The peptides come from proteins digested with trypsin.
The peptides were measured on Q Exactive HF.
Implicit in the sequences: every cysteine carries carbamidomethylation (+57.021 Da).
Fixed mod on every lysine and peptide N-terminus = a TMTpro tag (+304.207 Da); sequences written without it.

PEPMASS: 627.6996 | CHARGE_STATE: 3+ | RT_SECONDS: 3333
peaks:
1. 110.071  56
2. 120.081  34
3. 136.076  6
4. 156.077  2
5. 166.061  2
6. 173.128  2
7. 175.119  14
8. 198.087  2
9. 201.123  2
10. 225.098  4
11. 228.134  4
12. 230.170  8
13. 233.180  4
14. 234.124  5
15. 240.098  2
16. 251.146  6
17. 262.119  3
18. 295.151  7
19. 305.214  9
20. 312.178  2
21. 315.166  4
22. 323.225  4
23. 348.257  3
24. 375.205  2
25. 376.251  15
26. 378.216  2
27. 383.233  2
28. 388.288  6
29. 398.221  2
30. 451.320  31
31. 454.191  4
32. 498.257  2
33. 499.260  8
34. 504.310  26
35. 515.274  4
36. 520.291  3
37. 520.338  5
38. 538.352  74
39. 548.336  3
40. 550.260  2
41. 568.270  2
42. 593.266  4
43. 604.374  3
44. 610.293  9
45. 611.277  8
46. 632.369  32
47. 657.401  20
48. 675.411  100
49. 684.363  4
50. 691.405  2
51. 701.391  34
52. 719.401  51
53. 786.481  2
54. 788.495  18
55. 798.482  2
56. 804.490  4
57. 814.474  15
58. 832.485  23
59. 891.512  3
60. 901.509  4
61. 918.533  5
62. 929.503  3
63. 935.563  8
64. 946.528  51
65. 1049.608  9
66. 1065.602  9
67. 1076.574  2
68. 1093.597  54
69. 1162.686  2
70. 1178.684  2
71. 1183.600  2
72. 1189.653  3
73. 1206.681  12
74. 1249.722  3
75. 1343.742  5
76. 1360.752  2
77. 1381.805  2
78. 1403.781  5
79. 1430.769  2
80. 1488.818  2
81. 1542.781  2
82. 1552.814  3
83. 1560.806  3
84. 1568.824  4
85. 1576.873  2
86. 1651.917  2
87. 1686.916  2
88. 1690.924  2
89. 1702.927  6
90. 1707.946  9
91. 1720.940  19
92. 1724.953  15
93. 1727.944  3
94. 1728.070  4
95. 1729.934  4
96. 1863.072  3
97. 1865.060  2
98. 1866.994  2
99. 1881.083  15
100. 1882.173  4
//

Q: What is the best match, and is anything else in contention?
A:
- AQQSLNFIHSK - 99%

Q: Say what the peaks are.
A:
| m/z | ion |
|---|---|
| 451.320 | y1 |
| 538.352 | y2 |
| 675.411 | y3 |
| 788.495 | y4 |
| 935.563 | y5 |
| 1049.608 | y6 |
| 1162.686 | y7 |
| 1249.722 | y8 |
| 376.251 | b1 |
| 504.310 | b2 |
| 632.369 | b3 |
| 719.401 | b4 |
| 832.485 | b5 |
| 946.528 | b6 |
| 1093.597 | b7 |
| 1206.681 | b8 |
| 1343.742 | b9 |
| 1430.769 | b10 |
| 520.338 | y2-H2O |
| 657.401 | y3-H2O |
| 918.533 | y5-NH3 |
| 1360.752 | y9-NH3 |
| 1488.818 | y10-NH3 |
| 701.391 | b4-H2O |
| 814.474 | b5-H2O |
| 929.503 | b6-NH3 |
| 1076.574 | b7-NH3 |
| 1189.653 | b8-NH3 |
| 348.257 | a1 |
| 604.374 | a3 |
| 691.405 | a4 |
| 804.490 | a5 |
| 1065.602 | a7 |
| 1178.684 | a8 |
| 1881.083 | precursor |
| 173.128 | internal SL-CO |
| 201.123 | internal SL |
| 225.098 | internal HS |
| 228.134 | internal LN |
| 234.124 | internal NF-CO |
| 262.119 | internal NF |
| 315.166 | internal SLN |
| 375.205 | internal LNF |
| 398.221 | internal FIH |
| 110.071 | imm H |
| 120.081 | imm F |
| 305.214 | intact tag |

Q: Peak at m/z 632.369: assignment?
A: The m/z 632.369 peak is b3, meaning the first 3 residues (AQQ), charge 1+.

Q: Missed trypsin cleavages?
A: No missed cleavages.

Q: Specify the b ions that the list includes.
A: b1, b2, b3, b4, b5, b6, b7, b8, b9 and b10.

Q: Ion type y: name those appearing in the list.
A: y1, y2, y3, y4, y5, y6, y7 and y8.